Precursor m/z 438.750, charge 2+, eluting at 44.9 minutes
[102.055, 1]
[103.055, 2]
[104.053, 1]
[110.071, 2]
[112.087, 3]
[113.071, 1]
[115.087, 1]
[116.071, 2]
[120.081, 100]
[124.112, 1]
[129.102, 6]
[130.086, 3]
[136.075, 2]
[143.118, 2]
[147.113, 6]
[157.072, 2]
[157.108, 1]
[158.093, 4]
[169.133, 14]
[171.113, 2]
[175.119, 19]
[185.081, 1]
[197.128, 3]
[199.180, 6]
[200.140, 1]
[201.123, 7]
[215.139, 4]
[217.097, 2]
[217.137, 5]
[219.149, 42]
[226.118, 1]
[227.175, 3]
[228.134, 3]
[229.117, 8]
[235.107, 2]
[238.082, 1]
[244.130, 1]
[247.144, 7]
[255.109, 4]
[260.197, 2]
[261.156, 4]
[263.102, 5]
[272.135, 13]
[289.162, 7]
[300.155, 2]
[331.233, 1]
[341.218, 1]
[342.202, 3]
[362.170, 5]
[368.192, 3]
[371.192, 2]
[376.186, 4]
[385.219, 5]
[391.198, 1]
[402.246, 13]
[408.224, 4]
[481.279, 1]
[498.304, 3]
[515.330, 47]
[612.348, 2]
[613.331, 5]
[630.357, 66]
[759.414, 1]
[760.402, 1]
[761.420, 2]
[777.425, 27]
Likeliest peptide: VFDLLNR
Confidence: very high
Other possibilities: n/a
PTMs: none | Calculated monoisotopic mass: 875.4865 Da | From protein: Kinesin-like protein KIF2A (KIF2A, O00139) | Residues: 374-380 | Taxon: Homo sapiens | Neutral mass: 875.485 Da | Order not shown by the fragments: none
What each peak is:
y1: 175.119
y2: 289.162
y3: 402.246
y4: 515.330
y5: 630.357
y6: 777.425
b2: 247.144
b3: 362.170
y1-H2O: 157.108
y1-NH3: 158.093
y2-NH3: 272.135
y3-NH3: 385.219
y4-NH3: 498.304
y5-H2O: 612.348
y5-NH3: 613.331
y6-H2O: 759.414
y6-NH3: 760.402
a2: 219.149
LL-CO internal: 199.180
LN-CO internal: 200.140
DL-CO internal: 201.123
LL internal: 227.175
LN internal: 228.134
DL internal: 229.117
FD-CO internal: 235.107
FD internal: 263.102
LLN internal: 341.218
DLL internal: 342.202
FDL internal: 376.186
immonium R-NH3: 112.087
immonium F: 120.081

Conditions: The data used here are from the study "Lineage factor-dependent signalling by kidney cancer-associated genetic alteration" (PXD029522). Biological source: Homo sapiens. Conditions of this sample: material: cells; health: clear cell renal cell carcinoma; treatment: anti-HIF2A pull-down. The sample was digested using trypsin. Setup: Q Exactive, HCD.